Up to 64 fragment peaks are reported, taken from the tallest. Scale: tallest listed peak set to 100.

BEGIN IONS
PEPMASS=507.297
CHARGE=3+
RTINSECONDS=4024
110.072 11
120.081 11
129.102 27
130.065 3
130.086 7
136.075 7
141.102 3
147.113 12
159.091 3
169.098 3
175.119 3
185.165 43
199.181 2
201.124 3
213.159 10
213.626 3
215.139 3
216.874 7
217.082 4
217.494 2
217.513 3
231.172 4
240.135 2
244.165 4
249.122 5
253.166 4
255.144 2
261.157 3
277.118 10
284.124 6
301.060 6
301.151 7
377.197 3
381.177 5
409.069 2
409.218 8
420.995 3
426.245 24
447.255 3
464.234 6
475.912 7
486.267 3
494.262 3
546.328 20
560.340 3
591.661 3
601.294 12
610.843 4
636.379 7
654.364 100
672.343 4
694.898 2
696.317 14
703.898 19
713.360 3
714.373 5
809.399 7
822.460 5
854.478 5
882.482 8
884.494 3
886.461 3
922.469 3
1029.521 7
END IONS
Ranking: {"LVSELRWPIPGPR": "99%"}
PTMs: none
Molecular formula: C71H114N20O17
Theoretical neutral mass: 1518.8671 Da
Matched intensity: 50%
Backbone bonds with an ion: 8 of 12
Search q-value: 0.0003
Protein: 3'-5' exoribonuclease HELZ2 (Helz2, E9QAM5)
Species: Mus musculus
Precursor neutral mass: 1518.869 Da
Order not shown by the fragments: L5-R6, P8-I9, P10-P12
Fragment matches:
159.091 immonium W
175.119 y1
185.165 a2
213.159 b2
213.626 y4^2+
217.082 int(SE)
255.144 y2-NH3
409.218 y4-NH3
426.245 y4
486.267 int(SELR)
546.328 y9^2+
610.843 y10^2+
636.379 y6
654.364 y11^2+
694.898 y12-H2O^2+
703.898 y12^2+
822.460 y7
884.494 b7

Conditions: Taxon: Mus musculus. Sample conditions: strain: NRAS-mutated mouse melanoma cells; material: cultured melanoma cells; medium: HAM F-12 with 10% fetal bovine serum; extract: anti-ARAF immunoprecipitation, on-bead tryptic digest. The protease here was trypsin. Recorded with HCD fragmentation (instrument: Q Exactive HF-X).